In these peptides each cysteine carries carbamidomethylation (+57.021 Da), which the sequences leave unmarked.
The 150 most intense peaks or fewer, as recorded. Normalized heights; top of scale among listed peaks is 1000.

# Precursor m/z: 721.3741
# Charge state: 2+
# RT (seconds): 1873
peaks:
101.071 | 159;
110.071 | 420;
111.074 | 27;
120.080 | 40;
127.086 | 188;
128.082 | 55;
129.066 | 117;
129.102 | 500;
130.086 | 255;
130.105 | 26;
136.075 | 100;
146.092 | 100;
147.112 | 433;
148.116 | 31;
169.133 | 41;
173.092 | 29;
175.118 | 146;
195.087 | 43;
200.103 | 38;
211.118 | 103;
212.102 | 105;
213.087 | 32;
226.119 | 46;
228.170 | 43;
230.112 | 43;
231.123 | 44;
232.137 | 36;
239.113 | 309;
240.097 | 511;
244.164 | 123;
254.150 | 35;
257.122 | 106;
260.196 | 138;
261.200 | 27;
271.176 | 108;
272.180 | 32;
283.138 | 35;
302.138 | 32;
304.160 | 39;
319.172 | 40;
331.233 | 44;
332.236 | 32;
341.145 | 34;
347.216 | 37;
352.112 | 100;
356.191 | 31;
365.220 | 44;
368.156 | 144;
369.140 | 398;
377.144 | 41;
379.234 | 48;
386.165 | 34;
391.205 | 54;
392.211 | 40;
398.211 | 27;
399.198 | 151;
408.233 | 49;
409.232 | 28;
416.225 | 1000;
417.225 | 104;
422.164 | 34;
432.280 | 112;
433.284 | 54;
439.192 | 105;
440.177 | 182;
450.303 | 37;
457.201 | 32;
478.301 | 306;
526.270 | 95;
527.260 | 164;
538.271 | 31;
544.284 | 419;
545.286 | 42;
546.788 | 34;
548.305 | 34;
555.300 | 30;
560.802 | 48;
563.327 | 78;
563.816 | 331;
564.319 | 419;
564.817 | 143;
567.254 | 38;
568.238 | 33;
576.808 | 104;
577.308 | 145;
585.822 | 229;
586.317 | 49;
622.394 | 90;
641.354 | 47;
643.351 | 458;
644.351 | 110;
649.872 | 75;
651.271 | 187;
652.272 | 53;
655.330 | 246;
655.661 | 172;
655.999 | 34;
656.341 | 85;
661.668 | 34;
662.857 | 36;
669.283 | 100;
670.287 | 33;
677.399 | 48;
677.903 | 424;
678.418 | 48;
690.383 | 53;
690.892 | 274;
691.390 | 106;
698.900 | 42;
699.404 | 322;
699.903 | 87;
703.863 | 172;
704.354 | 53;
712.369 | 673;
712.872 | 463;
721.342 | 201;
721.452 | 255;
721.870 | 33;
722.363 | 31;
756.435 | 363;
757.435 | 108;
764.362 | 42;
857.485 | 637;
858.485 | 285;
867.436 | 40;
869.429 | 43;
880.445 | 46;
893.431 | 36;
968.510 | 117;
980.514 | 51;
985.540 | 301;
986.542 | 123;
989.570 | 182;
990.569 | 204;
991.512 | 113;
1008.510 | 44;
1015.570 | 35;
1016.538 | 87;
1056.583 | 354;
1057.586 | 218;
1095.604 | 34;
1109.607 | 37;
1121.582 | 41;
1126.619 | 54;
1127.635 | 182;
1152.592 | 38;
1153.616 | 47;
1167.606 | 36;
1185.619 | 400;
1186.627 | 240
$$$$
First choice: QQEAQTLVQPSGR (secure, 99%)
Mods: none | Monoisotopic mass: 1440.7321 Da | Explained intensity: 48% | Bonds covered: 11 of 12 | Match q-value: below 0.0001 | Taxon: Dreissena polymorpha
Fragment ions: 101.071 = a(1) | 175.118 = y(1) | 200.103 = internal AQ | 212.102 = internal QT-H2O | 226.119 = internal QP | 230.112 = internal QT | 232.137 = y(2) | 239.113 = b(2)-H2O | 240.097 = b(2)-NH3 | 257.122 = b(2) | 319.172 = y(3) | 368.156 = b(3)-H2O | 369.140 = b(3)-NH3 | 386.165 = b(3) | 398.211 = y(4)-H2O | 399.198 = y(4)-NH3 | 416.225 = y(4) | 417.225 = y(4) iso1 | 439.192 = b(4)-H2O | 440.177 = b(4)-NH3 | 457.201 = b(4) | 526.270 = y(5)-H2O | 527.260 = y(5)-NH3 | 544.284 = y(5) | 545.286 = y(5) iso1 | 567.254 = b(5)-H2O | 568.238 = b(5)-NH3 | 643.351 = y(6) | 644.351 = y(6) iso1 | 669.283 = b(6)-NH3 | 670.287 = b(6)-NH3 iso1 | 712.369 = precursor-H2O 2+ | 712.872 = precursor-H2O 2+ iso1 | 756.435 = y(7) | 757.435 = y(7) iso1 | 857.485 = y(8) | 858.485 = y(8) iso1 | 880.445 = b(8)-H2O | 968.510 = y(9)-NH3 | 985.540 = y(9) | 986.542 = y(9) iso1 | 1008.510 = b(9)-H2O | 1056.583 = y(10) | 1057.586 = y(10) iso1 | 1167.606 = y(11)-H2O | 1185.619 = y(11) | 1186.627 = y(11) iso1

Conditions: The sample was prepared from Dreissena polymorpha. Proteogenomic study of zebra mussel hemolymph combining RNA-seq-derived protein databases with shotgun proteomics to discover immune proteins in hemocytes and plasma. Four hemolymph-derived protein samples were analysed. For digestion, trypsin was used. The instrument in this experiment was Q Exactive.